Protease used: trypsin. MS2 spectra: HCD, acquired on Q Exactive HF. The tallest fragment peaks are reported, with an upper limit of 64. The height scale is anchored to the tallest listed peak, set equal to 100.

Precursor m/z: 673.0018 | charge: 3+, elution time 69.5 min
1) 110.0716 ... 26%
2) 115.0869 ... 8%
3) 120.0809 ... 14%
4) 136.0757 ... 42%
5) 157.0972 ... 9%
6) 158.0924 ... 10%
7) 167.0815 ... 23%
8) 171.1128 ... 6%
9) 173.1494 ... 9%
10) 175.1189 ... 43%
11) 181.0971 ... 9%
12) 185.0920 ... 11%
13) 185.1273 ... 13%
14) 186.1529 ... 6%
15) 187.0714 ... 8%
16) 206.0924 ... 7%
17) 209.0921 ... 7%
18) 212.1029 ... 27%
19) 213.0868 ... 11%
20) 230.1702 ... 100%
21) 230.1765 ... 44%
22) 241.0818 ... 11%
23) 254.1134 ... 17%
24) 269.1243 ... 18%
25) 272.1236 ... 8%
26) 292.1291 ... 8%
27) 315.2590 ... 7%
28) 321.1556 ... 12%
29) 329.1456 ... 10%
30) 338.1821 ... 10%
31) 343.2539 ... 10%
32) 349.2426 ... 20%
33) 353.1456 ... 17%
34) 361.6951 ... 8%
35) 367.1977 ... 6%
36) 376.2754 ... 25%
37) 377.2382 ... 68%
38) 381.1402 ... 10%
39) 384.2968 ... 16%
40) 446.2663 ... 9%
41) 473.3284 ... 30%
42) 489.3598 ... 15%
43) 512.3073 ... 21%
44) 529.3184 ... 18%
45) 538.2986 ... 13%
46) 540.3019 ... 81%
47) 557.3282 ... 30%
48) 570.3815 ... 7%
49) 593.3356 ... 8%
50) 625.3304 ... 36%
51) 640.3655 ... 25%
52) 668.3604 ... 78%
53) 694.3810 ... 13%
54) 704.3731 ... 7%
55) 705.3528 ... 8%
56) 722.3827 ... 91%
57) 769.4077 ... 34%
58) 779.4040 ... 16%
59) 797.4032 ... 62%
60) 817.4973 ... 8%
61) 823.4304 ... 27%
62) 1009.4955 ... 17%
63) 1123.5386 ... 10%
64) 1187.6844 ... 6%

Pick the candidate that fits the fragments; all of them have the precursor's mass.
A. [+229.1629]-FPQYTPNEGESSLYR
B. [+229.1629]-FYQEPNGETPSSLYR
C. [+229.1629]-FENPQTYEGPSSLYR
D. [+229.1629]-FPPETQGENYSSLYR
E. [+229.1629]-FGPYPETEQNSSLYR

Best fit: B

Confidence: confident
Fragment matches:
| m/z | ion |
|---|---|
| 175.12 | y1 |
| 338.18 | y2 |
| 538.30 | y4 |
| 625.33 | y5 |
| 722.38 | y6 |
| 361.70 | y6++ |
| 823.43 | y7 |
| 1009.50 | y9 |
| 1123.54 | y10 |
| 377.24 | b1 |
| 540.30 | b2 |
| 668.36 | b3 |
| 797.40 | b4 |
| 158.09 | y1-NH3 |
| 321.16 | y2-NH3 |
| 704.37 | y6-H2O |
| 705.35 | y6-NH3 |
| 349.24 | a1 |
| 512.31 | a2 |
| 640.37 | a3 |
| 769.41 | a4 |
| 157.10 | internal PS-CO |
| 167.08 | internal PS-H2O |
| 185.09 | internal PS |
| 187.07 | internal GE |
| 212.10 | internal PN |
| 254.11 | internal PSS-H2O |
| 269.12 | internal PNG |
| 272.12 | internal PSS |
| 292.13 | internal YQ |
| 120.08 | imm F |
| 136.08 | imm Y |
| 230.17 | tag ion |